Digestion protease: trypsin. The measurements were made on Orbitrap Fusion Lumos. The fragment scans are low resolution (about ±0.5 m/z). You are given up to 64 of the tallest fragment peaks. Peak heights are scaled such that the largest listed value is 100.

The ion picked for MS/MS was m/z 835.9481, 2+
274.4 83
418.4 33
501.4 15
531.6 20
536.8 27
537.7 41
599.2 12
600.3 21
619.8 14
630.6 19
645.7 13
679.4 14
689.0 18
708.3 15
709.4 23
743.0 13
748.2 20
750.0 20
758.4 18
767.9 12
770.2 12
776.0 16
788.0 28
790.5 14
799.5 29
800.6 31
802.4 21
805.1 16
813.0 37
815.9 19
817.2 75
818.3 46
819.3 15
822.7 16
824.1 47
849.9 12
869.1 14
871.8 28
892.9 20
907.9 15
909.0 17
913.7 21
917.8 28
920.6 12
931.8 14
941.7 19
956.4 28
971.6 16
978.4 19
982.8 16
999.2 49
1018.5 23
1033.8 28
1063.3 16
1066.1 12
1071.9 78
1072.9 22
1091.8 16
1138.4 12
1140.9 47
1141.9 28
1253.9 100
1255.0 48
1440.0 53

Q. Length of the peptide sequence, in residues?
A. It contains 15 residues.

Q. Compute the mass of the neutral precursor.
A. Neutral mass = 2 × (m/z − 1.00728) = 1669.882 Da.

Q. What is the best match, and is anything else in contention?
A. {"(+42.01)-ADSNAVSLLQVLWGR": "99%"}

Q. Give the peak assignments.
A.
ion	m/z
y3	418.4
y4	531.6
y5	630.6
y7	871.8
y9	1071.9
y9++	536.8
b5	501.4
b8	800.6
b9	913.7
b11	1140.9
b12	1253.9
b13	1440.0
y9 iso1	1072.9
b11 iso1	1141.9
b12 iso1	1255.0

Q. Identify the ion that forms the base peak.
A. Identity of m/z 1253.9: b12 - the first 12 residues (ADSNAVSLLQVL), charge 1+.

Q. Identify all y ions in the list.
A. y3, y4, y5, y7 and y9.